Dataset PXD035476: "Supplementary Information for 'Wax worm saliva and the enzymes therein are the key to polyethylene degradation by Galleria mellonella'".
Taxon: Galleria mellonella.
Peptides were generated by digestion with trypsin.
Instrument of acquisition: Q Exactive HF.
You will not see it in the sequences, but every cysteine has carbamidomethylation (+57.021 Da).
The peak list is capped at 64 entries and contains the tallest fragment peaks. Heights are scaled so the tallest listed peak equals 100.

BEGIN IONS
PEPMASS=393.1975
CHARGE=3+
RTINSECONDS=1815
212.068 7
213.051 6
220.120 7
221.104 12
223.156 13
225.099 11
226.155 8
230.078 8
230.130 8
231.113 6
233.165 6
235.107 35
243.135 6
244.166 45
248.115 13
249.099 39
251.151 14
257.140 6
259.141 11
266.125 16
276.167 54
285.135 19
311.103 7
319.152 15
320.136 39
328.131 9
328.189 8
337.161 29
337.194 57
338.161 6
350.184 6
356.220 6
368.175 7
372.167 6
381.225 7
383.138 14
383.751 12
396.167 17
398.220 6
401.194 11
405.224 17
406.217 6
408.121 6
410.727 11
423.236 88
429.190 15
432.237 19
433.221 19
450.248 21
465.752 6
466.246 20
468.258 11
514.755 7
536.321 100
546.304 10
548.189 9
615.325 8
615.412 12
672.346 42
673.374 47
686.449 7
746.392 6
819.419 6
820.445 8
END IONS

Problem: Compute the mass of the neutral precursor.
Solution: With 1.00728 as the proton mass, (m/z − 1.00728) × 3 = 1176.571 Da.

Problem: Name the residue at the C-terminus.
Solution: Arginine [R].

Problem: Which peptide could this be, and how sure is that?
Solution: DNQFHLFTR (confident, 99%)

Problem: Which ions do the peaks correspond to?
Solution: 276.167 y2 | 423.236 y3 | 536.321 y4 | 673.374 y5 | 337.194 y5++ | 820.445 y6 | 410.727 y6++ | 230.078 b2 | 259.141 y2-NH3 | 405.224 y3-H2O | 328.189 y5-H2O++ | 465.752 y7-H2O++ | 466.246 y7-NH3++ | 212.068 b2-H2O | 213.051 b2-NH3 | 398.220 int. FHL
Probably mixed in: QHALIADFGFSHPK, charge 4, m/z 392.71; its peaks: 244.166 y2 | 266.125 b2 | 337.161 b3 | 381.225 y3 | 450.248 b4 | 468.258 y4 | 615.325 y5 | 672.346 y6 | 819.419 y7